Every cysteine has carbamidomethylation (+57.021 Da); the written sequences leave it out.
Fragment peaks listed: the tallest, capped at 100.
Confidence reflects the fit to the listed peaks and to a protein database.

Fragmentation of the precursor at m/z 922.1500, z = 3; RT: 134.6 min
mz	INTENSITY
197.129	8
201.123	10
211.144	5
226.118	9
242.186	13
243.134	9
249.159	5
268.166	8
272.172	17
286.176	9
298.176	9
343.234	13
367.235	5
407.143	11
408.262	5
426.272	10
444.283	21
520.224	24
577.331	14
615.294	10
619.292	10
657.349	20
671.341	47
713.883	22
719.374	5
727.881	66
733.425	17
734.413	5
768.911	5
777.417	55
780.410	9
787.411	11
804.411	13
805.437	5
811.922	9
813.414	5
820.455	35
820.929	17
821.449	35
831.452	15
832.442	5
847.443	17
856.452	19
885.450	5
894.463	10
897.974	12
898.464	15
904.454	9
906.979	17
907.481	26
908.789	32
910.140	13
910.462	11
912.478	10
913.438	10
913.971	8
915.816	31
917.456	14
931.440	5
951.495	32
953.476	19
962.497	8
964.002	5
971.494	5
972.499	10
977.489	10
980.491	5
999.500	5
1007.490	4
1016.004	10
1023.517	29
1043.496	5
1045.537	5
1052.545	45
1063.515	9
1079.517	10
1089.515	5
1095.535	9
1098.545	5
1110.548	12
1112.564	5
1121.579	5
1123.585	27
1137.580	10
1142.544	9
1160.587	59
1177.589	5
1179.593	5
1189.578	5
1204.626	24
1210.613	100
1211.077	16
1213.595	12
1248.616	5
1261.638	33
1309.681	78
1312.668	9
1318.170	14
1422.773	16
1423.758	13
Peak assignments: y(5) = 577.331; y(7) +GV = 733.425; y(8) +S = 820.455; y(9) +M = 951.495; y(10) +T = 1052.545; y(11) +A = 1123.585; y(12) +S = 1210.613; y(13) +V = 1309.681; y(14) +L = 1422.773; y(15)++ +H = 780.410; y(22)++ = 1160.587; y(24)++ +TT = 1261.638; y(25)++ +L = 1318.170; b(2) +KL = 242.186; b(3) +T = 343.234; b(4) +T = 444.283; b(7) +PTY = 805.437; b(9) +GD = 977.489; b(11) +LN = 1204.626; b(12)++ +H = 671.341; b(13)++ +L = 727.881; b(14)++ +V = 777.417; b(15)++ +S = 820.929; b(16)++ +A = 856.452; b(17)++ +T = 906.979; b(18)++ +M = 972.499; b(19)++ +S = 1016.004; y(17)-NH3++ = 885.450; y(19)-NH3++ = 971.494; b(4)-H2O = 426.272; b(13)-NH3++ = 719.374; b(14)-NH3++ = 768.911; b(15)-H2O++ = 811.922; b(16)-H2O++ = 847.443; b(17)-H2O++ = 897.974; b(17)-NH3++ = 898.464; b(18)-NH3++ = 964.002; b(19)-NH3++ = 1007.490; precursor-H2O+++ = 915.816; int. VT = 201.123; b(17)++ M+1 = 907.481
Leading candidate: KLTTPTYGDLNHLVSATMSGVTTSLR at M+1
Posterior probability: 0.90
Not ruled out: none found
Chemical formula: C119H199N33O40S
Intensity explained: 61%

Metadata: Biological source: Homo sapiens. The peptide ions were fragmented by HCD.